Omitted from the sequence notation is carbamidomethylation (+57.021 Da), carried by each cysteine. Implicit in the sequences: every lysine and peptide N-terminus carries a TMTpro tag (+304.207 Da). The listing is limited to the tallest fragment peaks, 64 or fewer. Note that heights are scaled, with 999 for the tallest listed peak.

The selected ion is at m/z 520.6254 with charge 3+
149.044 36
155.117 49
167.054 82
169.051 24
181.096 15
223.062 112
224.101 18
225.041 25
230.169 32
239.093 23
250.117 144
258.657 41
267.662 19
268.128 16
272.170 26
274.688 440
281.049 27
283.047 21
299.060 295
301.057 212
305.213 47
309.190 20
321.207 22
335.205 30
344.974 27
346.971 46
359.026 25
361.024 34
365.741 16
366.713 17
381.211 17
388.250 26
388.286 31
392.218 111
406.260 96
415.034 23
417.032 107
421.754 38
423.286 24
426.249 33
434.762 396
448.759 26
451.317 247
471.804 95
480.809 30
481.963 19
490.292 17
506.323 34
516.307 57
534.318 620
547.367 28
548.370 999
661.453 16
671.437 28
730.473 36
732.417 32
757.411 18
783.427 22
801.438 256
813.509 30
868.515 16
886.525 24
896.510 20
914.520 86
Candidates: {"TQPTS[Phospho]LPK": 0.99}
Mods: phosphorylation on S5
Error: -4.7 ppm
Matched intensity: 53%
Bond coverage: 6 of 7
Observed mass: 1558.854 Da
Labelled peaks: 548.370 y2 | 534.318 b2 | 274.688 y2++ | 801.438 b5-H3PO4 | 451.317 y1 | 406.260 b1 | 914.520 b6-H3PO4 | 516.307 b2-H2O | 305.213 whole tag | 730.473 y4-H3PO4 | 506.323 a2 | 732.417 b4 | 661.453 y3 | 365.741 y4-H3PO4++

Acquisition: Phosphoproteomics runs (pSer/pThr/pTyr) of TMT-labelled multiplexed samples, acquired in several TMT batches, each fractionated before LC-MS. Recorded for this sample: fraction: 1. The proteins underwent trypsin digestion. Ions fragmented via HCD.